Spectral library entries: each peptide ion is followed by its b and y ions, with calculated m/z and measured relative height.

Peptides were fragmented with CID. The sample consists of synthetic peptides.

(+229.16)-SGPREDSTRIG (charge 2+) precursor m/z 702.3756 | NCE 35
317.202 | 3 [b1]
345.224 | 7 [y3]
374.224 | 3 [b2]
378.714 | 1 [b5^2+]
389.190 | 5 [y7^2+]
436.227 | 11 [b6^2+]
446.272 | 3 [y4]
471.276 | 3 [b3]
479.743 | 2 [b7^2+]
515.767 | 9 [y9^2+]
530.267 | 4 [b8^2+]
533.304 | 97 [y5]
544.278 | 5 [y10^2+]
608.318 | 65 [b9^2+]
627.378 | 26 [b4]
648.331 | 15 [y6]
664.860 | 9 [b10^2+]
756.420 | 11 [b5]
777.374 | 4 [y7]
871.447 | 100 [b6]
958.479 | 2 [b7]
1059.527 | 2 [b8]

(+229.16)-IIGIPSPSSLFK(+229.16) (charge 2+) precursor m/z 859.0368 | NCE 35
343.254 | 10 [b1]
376.276 | 4 [y1]
456.338 | 9 [b2]
513.360 | 40 [b3]
523.344 | 5 [y2]
546.319 | 2 [y8^2+]
626.444 | 49 [b4]
636.428 | 2 [y3]
723.497 | 3 [b5]
810.529 | 5 [b6]
907.581 | 11 [b7]
994.613 | 4 [b8]
1091.630 | 100 [y8]
1194.729 | 2 [b10]
1204.714 | 3 [y9]
1261.735 | 14 [y10]
1341.798 | 2 [b11]
1374.819 | 11 [y11]

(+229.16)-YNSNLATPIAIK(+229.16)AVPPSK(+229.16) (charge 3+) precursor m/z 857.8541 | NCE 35
376.276 | 7 [y1]
393.234 | 1 [b1]
414.263 | 4 [y6^2+]
463.308 | 3 [y2]
507.276 | 1 [b2]
560.361 | 6 [y3]
592.892 | 5 [y7^2+]
594.308 | 2 [b3]
649.434 | 4 [y8^2+]
657.413 | 70 [y4]
684.953 | 5 [y9^2+]
708.351 | 4 [b4]
741.495 | 1 [y10^2+]
756.482 | 7 [y5]
790.021 | 9 [y11^2+]
821.435 | 8 [b5]
827.519 | 7 [y6]
840.545 | 5 [y12^2+]
873.022 | 19 [b12^2+]
876.063 | 3 [y13^2+]
892.473 | 6 [b6]
908.540 | 41 [b13^2+]
932.605 | 3 [y14^2+]
958.074 | 100 [b14^2+]
989.627 | 3 [y15^2+]
993.520 | 10 [b7]
1006.601 | 1 [b15^2+]
1033.143 | 2 [y16^2+]
1090.164 | 3 [y17^2+]
1090.573 | 3 [b8]
1098.643 | 2 [b17^2+]
1184.777 | 4 [y7]
1203.657 | 3 [b9]
1274.694 | 3 [b10]
1297.861 | 1 [y8]
1387.778 | 2 [b11]

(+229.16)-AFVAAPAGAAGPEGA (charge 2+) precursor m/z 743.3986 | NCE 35
301.207 | 7 [b1]
373.172 | 12 [y4]
430.193 | 26 [y5]
448.276 | 2 [b2]
501.230 | 24 [y6]
547.344 | 12 [b3]
572.267 | 12 [y7]
618.381 | 14 [b4]
629.289 | 19 [y8]
689.418 | 100 [b5]
700.326 | 17 [y9]
786.471 | 5 [b6]
797.379 | 67 [y10]
857.508 | 19 [b7]
868.416 | 10 [y11]
914.530 | 14 [b8]
939.453 | 7 [y12]
985.567 | 33 [b9]
1038.521 | 5 [y13]
1056.604 | 43 [b10]
1113.625 | 29 [b11]
1185.590 | 2 [y14]

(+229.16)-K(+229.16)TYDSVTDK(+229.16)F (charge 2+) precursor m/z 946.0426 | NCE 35
523.344 | 81 [y2]
576.837 | 1 [b6^2+]
587.428 | 15 [b1]
627.361 | 1 [b7^2+]
638.371 | 6 [y3]
652.832 | 2 [y9^2+]
684.874 | 13 [b8^2+]
688.476 | 5 [b2]
739.419 | 10 [y4]
838.487 | 5 [y5]
851.539 | 6 [b3]
863.503 | 34 [b9^2+]
925.519 | 81 [y6]
966.566 | 90 [b4]
1040.546 | 6 [y7]
1053.598 | 5 [b5]
1152.667 | 7 [b6]
1203.609 | 8 [y8]
1253.714 | 4 [b7]
1304.657 | 17 [y9]
1368.741 | 100 [b8]

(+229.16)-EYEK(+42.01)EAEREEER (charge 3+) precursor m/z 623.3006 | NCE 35
175.119 | 1 [y1]
304.162 | 24 [y2]
359.213 | 15 [b1]
411.216 | 4 [b4^2+]
433.204 | 6 [y3]
459.717 | 22 [y7^2+]
475.737 | 2 [b5^2+]
522.276 | 6 [b2]
524.239 | 2 [y8^2+]
562.247 | 6 [y4]
575.777 | 1 [b7^2+]
609.292 | 19 [y9^2+]
651.319 | 14 [b3]
653.827 | 8 [b8^2+]
673.813 | 3 [y10^2+]
718.348 | 18 [y5]
755.344 | 11 [y11^2+]
782.870 | 100 [b10^2+]
821.424 | 8 [b4]
847.390 | 87 [y6]
950.467 | 13 [b5]
1021.504 | 2 [b6]
1150.547 | 4 [b7]

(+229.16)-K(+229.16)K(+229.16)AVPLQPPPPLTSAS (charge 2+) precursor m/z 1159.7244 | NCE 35
575.304 | 1 [y6]
587.428 | 2 [b1]
672.356 | 17 [y7]
769.409 | 13 [y8]
775.523 | 4 [b8^2+]
824.050 | 3 [b9^2+]
866.462 | 80 [y9]
872.576 | 1 [b10^2+]
921.103 | 1 [b11^2+]
944.686 | 3 [b2]
977.645 | 3 [b12^2+]
994.520 | 1 [y10]
1015.723 | 6 [b3]
1028.168 | 7 [b13^2+]
1071.685 | 3 [b14^2+]
1107.203 | 11 [b15^2+]
1107.604 | 5 [y11]
1114.792 | 37 [b4]
1204.657 | 7 [y12]
1324.928 | 7 [b6]
1452.987 | 100 [b7]
1550.040 | 4 [b8]